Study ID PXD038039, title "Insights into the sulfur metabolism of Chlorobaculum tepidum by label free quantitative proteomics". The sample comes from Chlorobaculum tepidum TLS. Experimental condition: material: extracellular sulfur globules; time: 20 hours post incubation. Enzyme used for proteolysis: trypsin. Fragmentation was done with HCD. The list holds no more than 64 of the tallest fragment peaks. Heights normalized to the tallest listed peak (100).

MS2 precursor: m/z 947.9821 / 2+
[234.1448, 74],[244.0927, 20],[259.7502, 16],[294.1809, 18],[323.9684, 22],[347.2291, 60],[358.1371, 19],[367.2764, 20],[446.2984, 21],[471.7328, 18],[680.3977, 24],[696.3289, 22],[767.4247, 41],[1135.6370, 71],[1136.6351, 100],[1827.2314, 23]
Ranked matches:
  VGVGGENM[Oxidation]PASLSSFVLSK	0.90
Modifications: oxidation on M8
Calculated mass: 1893.9506 Da
Matched intensity: 79%
Cleavages seen: 6 of 18
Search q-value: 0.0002
Precursor neutral mass: 1893.950 Da
Ions assigned: 234.1448 (y2) | 244.0927 (internal-EN) | 347.2291 (y3) | 358.1371 (internal-GGEN) | 446.2984 (y4) | 680.3977 (y6) | 696.3289 (b8-CH4SO) | 767.4247 (y7) | 1135.6370 (y11) | 1136.6351 (y11 iso1)